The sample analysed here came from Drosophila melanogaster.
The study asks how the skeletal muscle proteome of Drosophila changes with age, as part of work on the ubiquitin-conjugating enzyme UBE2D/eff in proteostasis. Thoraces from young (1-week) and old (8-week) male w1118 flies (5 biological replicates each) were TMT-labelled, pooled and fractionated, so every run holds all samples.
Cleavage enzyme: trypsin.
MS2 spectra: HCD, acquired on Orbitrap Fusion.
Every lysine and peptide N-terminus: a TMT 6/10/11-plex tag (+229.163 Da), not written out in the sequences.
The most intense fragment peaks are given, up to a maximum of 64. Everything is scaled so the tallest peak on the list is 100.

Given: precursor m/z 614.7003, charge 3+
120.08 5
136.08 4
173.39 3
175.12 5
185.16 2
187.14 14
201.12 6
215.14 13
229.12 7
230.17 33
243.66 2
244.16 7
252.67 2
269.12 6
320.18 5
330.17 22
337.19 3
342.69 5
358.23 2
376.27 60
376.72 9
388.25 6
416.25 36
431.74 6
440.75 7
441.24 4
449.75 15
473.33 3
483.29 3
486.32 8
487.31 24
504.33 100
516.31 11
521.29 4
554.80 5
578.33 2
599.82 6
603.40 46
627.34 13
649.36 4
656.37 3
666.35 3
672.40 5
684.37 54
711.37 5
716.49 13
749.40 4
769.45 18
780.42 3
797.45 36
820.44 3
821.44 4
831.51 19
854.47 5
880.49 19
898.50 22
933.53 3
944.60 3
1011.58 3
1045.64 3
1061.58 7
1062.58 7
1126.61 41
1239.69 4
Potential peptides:
1. WPNGITLDLVQK (near certain)
Formula: C80[13C]8H142N18[15N]2O22; Error: -1.4 ppm; Explained intensity: 80%; Bonds covered: 10 of 11; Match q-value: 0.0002; Protein: LD11117p (LpR2, Q7YU01); Residues: 770-781; Species: Drosophila melanogaster; Measured neutral mass: 1841.079 Da
Fragment matches:
120.08 5 ?
136.08 4 ?
173.39 3 ?
175.12 5 ?
185.16 2 ?
187.14 14 internal IT-CO
201.12 6 internal LD-CO
215.14 13 internal IT
229.12 7 internal LD
230.17 33 intact tag
243.66 2 ?
244.16 7 y2-NH3(2+)
252.67 2 y2(2+)
269.12 6 internal PNG
320.18 5 ?
330.17 22 internal TLD
337.19 3 ?
342.69 5 ?
358.23 2 ?
376.27 60 y1
376.72 9 ?
388.25 6 a1
416.25 36 b1
431.74 6 ?
440.75 7 ?
441.24 4 ?
449.75 15 ?
473.33 3 ?
483.29 3 ?
486.32 8 y2-H2O
487.31 24 y2-NH3
504.33 100 y2
516.31 11 ?
521.29 4 ?
554.80 5 ?
578.33 2 ?
599.82 6 ?
603.40 46 y3
627.34 13 b3
649.36 4 ?
656.37 3 a4
666.35 3 b4-H2O
672.40 5 ?
684.37 54 b4
711.37 5 ?
716.49 13 y4
749.40 4 ?
769.45 18 a5
780.42 3 b5-NH3
797.45 36 b5
820.44 3 ?
821.44 4 ?
831.51 19 y5
854.47 5 ?
880.49 19 b6-H2O
898.50 22 b6
933.53 3 ?
944.60 3 y6
1011.58 3 b7
1045.64 3 y7
1061.58 7 ?
1062.58 7 ?
1126.61 41 b8
1239.69 4 b9